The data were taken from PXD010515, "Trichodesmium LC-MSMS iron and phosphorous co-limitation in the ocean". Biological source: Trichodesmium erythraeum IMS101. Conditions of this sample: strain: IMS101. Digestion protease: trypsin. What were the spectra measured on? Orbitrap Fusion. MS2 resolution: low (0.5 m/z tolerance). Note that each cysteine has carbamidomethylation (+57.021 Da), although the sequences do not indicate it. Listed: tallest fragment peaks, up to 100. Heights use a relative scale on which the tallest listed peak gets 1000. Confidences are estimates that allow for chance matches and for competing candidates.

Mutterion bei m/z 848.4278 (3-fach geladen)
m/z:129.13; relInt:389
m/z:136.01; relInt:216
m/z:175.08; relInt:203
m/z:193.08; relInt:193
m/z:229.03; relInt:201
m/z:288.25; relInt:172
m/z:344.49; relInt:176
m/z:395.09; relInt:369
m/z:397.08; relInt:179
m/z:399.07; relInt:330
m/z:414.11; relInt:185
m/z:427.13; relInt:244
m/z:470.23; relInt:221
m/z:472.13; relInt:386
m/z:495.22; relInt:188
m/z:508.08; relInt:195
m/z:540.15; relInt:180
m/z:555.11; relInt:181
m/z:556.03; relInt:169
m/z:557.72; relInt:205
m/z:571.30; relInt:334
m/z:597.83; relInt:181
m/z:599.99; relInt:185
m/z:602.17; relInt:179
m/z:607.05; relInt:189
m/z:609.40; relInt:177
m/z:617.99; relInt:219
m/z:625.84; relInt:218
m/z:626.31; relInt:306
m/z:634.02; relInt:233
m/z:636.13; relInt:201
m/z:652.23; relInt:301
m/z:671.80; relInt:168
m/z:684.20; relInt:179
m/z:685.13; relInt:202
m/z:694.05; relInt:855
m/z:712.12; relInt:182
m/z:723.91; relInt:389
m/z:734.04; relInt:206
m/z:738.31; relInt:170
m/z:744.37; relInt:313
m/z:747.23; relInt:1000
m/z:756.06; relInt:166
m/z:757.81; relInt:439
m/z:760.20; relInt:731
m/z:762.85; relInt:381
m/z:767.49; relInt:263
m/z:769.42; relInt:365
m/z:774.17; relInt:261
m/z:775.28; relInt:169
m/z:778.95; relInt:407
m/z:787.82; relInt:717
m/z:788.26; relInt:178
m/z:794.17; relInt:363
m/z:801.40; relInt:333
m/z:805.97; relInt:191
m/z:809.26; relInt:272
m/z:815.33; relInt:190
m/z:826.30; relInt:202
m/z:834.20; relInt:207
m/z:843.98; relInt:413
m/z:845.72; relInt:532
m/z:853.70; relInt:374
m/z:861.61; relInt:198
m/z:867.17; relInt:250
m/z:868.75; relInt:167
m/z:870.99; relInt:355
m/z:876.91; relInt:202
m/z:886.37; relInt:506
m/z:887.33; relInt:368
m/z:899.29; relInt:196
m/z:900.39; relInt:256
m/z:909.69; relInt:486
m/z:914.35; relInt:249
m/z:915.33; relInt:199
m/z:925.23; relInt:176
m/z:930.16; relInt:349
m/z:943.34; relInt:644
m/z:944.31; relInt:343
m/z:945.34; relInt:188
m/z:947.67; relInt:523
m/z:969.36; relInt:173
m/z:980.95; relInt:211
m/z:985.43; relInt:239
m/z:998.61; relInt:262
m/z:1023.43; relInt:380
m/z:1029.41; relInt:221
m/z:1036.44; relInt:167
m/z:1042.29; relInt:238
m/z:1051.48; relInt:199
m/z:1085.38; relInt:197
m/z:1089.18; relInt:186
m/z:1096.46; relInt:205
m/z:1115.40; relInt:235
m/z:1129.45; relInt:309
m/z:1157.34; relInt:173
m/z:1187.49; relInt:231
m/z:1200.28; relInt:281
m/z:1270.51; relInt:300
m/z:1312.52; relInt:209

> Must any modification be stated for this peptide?
Yes, specifically oxidation on M6.

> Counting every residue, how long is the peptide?
24 residues.

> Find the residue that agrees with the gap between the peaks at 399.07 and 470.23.
Gap: 71.16 | Match: alanine (A) | Residue mass: 71.04

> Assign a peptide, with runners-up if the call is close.
KANINM[Oxidation]LLAEADNSVGPYGVASHR
Confidence in the match: 0.99

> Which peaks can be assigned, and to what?
175.08 y(1)+; 399.07 y(3)+; 470.23 y(4)+; 626.31 y(6)+; 886.37 y(8)+; 943.34 y(9)+; 1129.45 y(11)+; 815.33 y(16)++; 744.37 y(21)+++; 805.97 y(23)+++; 427.13 b(4)+; 801.40 b(7)+; 914.35 b(8)+; 985.43 b(9)+; 609.40 y(6)-NH3+; 136.01 immonium Y; 887.33 y(8)+ isotope; 944.31 y(9)+ isotope

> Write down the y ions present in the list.
y1, y3, y4, y6, y8, y9, y11, y16, y21 and y23.

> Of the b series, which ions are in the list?
b4, b7, b8 and b9.

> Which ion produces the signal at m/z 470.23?
Peak m/z 470.23 -> y(4)+: the last 4 residues (ASHR), charge 1+.

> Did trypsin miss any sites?
1 missed: after K1.